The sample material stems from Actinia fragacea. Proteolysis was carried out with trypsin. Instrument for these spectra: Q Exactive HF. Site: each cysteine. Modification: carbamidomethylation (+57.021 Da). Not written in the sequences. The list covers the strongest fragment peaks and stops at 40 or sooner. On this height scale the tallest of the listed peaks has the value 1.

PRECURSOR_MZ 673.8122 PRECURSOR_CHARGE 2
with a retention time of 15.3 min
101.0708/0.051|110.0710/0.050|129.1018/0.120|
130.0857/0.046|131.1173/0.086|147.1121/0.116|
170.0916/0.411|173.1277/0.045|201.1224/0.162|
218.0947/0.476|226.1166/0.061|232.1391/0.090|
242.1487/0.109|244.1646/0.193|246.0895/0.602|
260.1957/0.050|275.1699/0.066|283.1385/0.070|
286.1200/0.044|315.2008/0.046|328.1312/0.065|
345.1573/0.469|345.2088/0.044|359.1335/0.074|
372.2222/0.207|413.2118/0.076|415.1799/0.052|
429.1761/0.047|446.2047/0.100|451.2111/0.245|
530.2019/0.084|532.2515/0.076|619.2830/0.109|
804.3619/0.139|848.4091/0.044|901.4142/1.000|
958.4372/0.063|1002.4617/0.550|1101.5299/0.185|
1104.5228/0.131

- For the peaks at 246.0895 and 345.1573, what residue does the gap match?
  The gap equals 99.0678 and corresponds to valine (V), which has a residue mass of 99.0684.

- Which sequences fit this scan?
  NMVTPGQSCPQK [99%]

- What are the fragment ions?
  901.41 is y8 | 246.09 is b2 | 1002.46 is y9 | 218.09 is a2 | 345.16 is b3 | 451.21 is y8 2+ | 372.22 is y3 | 1101.53 is y10 | 201.12 is int(VT) | 804.36 is y7 | 129.10 is y1-H2O | 147.11 is y1 | 619.28 is y5 | 446.20 is b4 | 530.20 is int(PGQSC) | 532.25 is y4 | 283.14 is int(PGQ) | 275.17 is y2 | 328.13 is b3-NH3 | 226.12 is int(PQ) | 101.07 is Q immonium | 429.18 is b4-NH3 | 130.09 is y1-NH3 | 173.13 is int(VT-CO)

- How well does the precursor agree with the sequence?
  Taking 673.8132 as the calculated m/z, the error equals -1.5 ppm.